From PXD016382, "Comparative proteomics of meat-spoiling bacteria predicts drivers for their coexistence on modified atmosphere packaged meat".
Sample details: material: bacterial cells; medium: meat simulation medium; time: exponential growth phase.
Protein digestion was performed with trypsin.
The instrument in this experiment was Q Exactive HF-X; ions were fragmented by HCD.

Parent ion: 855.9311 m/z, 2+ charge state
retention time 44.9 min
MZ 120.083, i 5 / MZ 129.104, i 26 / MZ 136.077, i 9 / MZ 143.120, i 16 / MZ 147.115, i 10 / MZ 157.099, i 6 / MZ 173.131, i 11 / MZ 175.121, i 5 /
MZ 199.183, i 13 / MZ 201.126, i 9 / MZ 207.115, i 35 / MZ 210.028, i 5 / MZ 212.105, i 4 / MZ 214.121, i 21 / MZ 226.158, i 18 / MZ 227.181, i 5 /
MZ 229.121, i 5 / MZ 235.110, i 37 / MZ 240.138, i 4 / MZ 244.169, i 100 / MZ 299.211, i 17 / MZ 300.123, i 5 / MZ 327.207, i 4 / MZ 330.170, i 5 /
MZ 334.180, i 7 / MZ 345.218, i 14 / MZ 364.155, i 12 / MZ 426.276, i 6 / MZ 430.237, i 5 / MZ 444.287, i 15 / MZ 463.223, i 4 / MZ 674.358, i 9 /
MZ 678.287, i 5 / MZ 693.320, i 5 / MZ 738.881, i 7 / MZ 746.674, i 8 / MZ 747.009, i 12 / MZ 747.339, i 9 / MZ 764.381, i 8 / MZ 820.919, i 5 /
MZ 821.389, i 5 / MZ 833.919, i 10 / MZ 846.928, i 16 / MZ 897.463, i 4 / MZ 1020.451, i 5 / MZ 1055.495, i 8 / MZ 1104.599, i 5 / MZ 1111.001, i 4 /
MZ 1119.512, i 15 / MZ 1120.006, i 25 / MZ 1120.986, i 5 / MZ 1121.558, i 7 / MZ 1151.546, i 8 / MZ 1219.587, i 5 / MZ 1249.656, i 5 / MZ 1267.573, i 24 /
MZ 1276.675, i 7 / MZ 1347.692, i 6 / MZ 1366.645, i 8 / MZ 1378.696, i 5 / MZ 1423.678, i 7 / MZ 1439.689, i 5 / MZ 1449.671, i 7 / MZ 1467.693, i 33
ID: AYEAGDEIRFDVTPK
Confidence: almost certain, 99%
Formula: C76H115N19O26 | Precursor mass error: +12.6 ppm | Matched intensity: 59% | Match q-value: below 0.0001 | Order taken from the database: A1-Y2, G5-D11
Identified fragments:
MZ 120.083, i 5, ann imm(F) / MZ 129.104, i 26, ann y_1-H2O / MZ 136.077, i 9, ann imm(Y) / MZ 143.120, i 16, ann none / MZ 147.115, i 10, ann y_1 / MZ 157.099, i 6, ann none / MZ 173.131, i 11, ann int VT-CO / MZ 175.121, i 5, ann none /
MZ 199.183, i 13, ann none / MZ 201.126, i 9, ann int VT / MZ 207.115, i 35, ann a_2 / MZ 210.028, i 5, ann none / MZ 212.105, i 4, ann none / MZ 214.121, i 21, ann none / MZ 226.158, i 18, ann y_2-H2O / MZ 227.181, i 5, ann none /
MZ 229.121, i 5, ann none / MZ 235.110, i 37, ann b_2 / MZ 240.138, i 4, ann none / MZ 244.169, i 100, ann y_2 / MZ 299.211, i 17, ann none / MZ 300.123, i 5, ann none / MZ 327.207, i 4, ann y_3-H2O / MZ 330.170, i 5, ann none /
MZ 334.180, i 7, ann none / MZ 345.218, i 14, ann y_3 / MZ 364.155, i 12, ann b_3 / MZ 426.276, i 6, ann y_4-H2O / MZ 430.237, i 5, ann none / MZ 444.287, i 15, ann y_4 / MZ 463.223, i 4, ann int FDVT / MZ 674.358, i 9, ann y_12^2+ /
MZ 678.287, i 5, ann none / MZ 693.320, i 5, ann none / MZ 738.881, i 7, ann y_13^2+ / MZ 746.674, i 8, ann none / MZ 747.009, i 12, ann none / MZ 747.339, i 9, ann none / MZ 764.381, i 8, ann none / MZ 820.919, i 5, ann none /
MZ 821.389, i 5, ann none / MZ 833.919, i 10, ann none / MZ 846.928, i 16, ann precursor-H2O^2+ / MZ 897.463, i 4, ann none / MZ 1020.451, i 5, ann none / MZ 1055.495, i 8, ann none / MZ 1104.599, i 5, ann none / MZ 1111.001, i 4, ann none /
MZ 1119.512, i 15, ann none / MZ 1120.006, i 25, ann none / MZ 1120.986, i 5, ann none / MZ 1121.558, i 7, ann none / MZ 1151.546, i 8, ann none / MZ 1219.587, i 5, ann none / MZ 1249.656, i 5, ann none / MZ 1267.573, i 24, ann b_11 /
MZ 1276.675, i 7, ann y_11 / MZ 1347.692, i 6, ann none / MZ 1366.645, i 8, ann b_12 / MZ 1378.696, i 5, ann none / MZ 1423.678, i 7, ann none / MZ 1439.689, i 5, ann a_13 / MZ 1449.671, i 7, ann b_13-H2O / MZ 1467.693, i 33, ann b_13